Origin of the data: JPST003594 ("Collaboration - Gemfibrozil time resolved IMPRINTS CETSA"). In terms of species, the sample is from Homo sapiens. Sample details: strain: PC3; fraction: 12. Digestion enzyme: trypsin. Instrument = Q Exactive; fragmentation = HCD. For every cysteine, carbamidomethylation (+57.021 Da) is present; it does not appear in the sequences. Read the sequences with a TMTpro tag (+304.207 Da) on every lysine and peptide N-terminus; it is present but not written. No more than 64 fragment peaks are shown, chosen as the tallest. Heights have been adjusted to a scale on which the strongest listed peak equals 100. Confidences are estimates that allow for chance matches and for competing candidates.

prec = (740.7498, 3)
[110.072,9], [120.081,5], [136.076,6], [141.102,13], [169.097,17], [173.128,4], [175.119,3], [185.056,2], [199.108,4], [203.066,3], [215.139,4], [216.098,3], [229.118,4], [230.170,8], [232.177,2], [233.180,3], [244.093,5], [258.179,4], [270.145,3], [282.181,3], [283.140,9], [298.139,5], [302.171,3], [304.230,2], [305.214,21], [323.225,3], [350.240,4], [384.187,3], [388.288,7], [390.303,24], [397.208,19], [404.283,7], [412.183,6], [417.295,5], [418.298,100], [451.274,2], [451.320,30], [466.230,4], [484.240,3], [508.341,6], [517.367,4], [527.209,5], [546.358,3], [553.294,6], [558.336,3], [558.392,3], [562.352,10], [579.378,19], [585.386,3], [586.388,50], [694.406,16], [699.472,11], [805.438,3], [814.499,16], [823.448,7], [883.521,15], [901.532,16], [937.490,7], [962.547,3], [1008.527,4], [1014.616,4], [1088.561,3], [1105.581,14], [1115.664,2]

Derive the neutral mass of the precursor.
First m/z − 1.00728, then × 3: 2219.228 Da.

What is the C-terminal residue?
It is lysine (K).

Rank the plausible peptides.
IPALDSLTPANEDQK (almost certain)

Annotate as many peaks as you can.
418.298 = b(1); 586.388 = b(3); 451.320 = y(1); 390.303 = a(1); 305.214 = whole tag; 397.208 = internal PALD; 579.378 = y(2); 169.097 = internal PA; 901.532 = b(6); 814.499 = b(5); 694.406 = y(3); 883.521 = b(6)-H2O; 1105.581 = y(7); 141.102 = internal PA-CO; 699.472 = b(4); 562.352 = y(2)-NH3; 283.140 = internal PAN; 937.490 = y(5); 823.448 = y(4); 553.294 = y(7)++; 412.183 = internal PANE; 244.093 = internal NE; 527.209 = internal PANED; 229.118 = internal LD; 215.139 = internal LT; 1008.527 = y(6); 1014.616 = b(7); 199.108 = internal TP; 302.171 = internal SLT; 484.240 = internal PALDS; 282.181 = internal PAL; 270.145 = internal TPA; 558.392 = a(3); 384.187 = internal TPAN; 1088.561 = y(7)-NH3; 805.438 = y(4)-H2O; 216.098 = internal NE-CO; 203.066 = internal DS; 1115.664 = b(8); 185.056 = internal DS-H2O

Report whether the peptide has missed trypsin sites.
Zero.

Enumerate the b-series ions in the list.
b1, b3, b4, b5, b6, b7 and b8.

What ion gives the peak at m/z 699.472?
The ion b(4) accounts for m/z 699.472: the first 4 residues (IPAL), charge 1+.